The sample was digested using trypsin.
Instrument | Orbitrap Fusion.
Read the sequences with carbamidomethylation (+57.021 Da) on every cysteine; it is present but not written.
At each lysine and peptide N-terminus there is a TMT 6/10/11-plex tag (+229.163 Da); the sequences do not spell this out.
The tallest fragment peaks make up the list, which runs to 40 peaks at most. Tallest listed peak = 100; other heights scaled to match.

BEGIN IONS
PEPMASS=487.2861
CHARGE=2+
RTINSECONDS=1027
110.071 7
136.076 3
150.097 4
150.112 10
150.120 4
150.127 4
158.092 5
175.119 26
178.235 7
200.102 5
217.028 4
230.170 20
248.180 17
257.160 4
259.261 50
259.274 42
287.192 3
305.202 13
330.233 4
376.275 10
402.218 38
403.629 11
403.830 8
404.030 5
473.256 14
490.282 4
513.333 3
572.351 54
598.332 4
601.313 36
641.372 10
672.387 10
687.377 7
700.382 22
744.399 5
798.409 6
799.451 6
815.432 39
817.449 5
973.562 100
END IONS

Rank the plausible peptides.
GN[+0.9840]AQVVR
Probability: 0.99
Lower-ranked matches: none

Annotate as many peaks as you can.
175.12 = y1, 572.35 = y5, 687.38 = y6, 287.19 = b1, 402.22 = b2, 473.26 = b3, 601.31 = b4, 700.38 = b5, 799.45 = b6, 158.09 = y1-NH3, 257.16 = y2-NH3, 672.39 = a5, 973.56 = precursor, 230.17 = tag ion